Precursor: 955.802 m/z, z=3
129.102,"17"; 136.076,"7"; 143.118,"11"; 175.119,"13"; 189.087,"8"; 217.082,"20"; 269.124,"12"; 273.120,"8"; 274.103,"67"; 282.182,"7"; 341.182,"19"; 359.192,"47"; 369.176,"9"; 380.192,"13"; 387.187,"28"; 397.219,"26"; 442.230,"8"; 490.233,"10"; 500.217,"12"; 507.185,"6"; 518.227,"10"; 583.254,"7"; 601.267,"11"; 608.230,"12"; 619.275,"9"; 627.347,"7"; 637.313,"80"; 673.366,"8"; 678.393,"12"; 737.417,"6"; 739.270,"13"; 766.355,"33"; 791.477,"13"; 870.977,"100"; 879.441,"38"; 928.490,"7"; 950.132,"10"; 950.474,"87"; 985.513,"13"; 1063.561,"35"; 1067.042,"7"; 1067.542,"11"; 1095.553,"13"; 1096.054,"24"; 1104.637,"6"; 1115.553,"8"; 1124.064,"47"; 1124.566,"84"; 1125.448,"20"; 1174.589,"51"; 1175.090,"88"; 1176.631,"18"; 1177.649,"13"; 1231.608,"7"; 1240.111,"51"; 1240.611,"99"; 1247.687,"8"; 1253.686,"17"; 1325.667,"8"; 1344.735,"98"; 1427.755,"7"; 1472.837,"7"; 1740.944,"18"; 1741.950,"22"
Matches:
1. TN[Deamidated]GIMTGGYNDPGNKPALIALEPMYAR, probability 0.95
Modified residues: deamidation on N2 | Chemical formula: C125H197N33O40S2 | Calculated mass: 2864.3837 Da | Intensity explained: 85% | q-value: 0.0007 | Protein's organism: Caenorhabditis elegans | Residues whose order the peaks leave open: T1-N2, P12-N14, A17-L18, P23-A26
Identified fragments:
imm Y 136.076
y1 175.119
a2 189.087
b2 217.082
PGN internal 269.124
b3 274.103
PAL internal 282.182
a4 359.192
b4-H2O 369.176
b4 387.187
PGNK internal 397.219
a5 490.233
b5-H2O 500.217
b5 518.227
b6-H2O 601.267
b6 619.275
y5 637.313
y6 766.355
y16^2+ 870.977
y7 879.441
y17^2+ 928.490
p-NH3^3+ 950.132
y8 950.474
y18^2+ 985.513
y9 1063.561
y19^2+ 1067.042
y19^2+ M+1 1067.542
y20^2+ 1095.553
y20^2+ M+1 1096.054
y21-NH3^2+ 1115.553
y21^2+ 1124.064
y21^2+ M+1 1124.566
b11 1125.448
y22^2+ 1174.589
y22^2+ M+1 1175.090
y23^2+ 1240.111
y23^2+ M+1 1240.611
y11 1247.687
y12 1344.735
y13 1472.837
y16 1740.944
y16 M+1 1741.950

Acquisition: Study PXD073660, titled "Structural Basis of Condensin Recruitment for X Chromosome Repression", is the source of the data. organism=Caenorhabditis elegans. Proteins were cut into peptides with trypsin. Spectra were acquired on Orbitrap Ascend.